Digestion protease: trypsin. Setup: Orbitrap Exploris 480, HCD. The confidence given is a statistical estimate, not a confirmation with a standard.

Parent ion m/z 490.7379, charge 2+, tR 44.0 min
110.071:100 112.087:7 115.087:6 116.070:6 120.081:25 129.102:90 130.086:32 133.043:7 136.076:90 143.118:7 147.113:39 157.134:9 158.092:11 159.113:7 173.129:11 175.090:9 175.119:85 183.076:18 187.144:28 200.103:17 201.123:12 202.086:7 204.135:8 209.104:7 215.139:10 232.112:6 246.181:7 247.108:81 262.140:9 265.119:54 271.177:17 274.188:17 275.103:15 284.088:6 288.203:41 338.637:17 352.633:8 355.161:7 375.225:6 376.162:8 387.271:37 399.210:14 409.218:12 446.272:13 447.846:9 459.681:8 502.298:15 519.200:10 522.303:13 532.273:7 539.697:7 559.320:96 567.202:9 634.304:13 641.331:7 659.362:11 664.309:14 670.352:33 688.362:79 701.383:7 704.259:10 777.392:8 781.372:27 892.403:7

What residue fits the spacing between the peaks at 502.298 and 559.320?
That is a gap of 57.022, so it matches glycine (G) (residue mass 57.021).

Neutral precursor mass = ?
Evaluating 2 × (m/z − 1.00728) gives 979.461 Da.

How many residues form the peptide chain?
Peptide length = 8 residues.

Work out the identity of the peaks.
175.12 y1 | 288.20 y2 | 387.27 y3 | 502.30 y4 | 559.32 y5 | 688.36 y6 | 158.09 y1-NH3 | 271.18 y2-NH3 | 670.35 y6-H2O | 275.10 b2-H2O | 265.12 a2 | 112.09 imm. R-NH3 | 136.08 imm. Y

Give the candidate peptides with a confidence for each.
EYEGDVIR, 0.99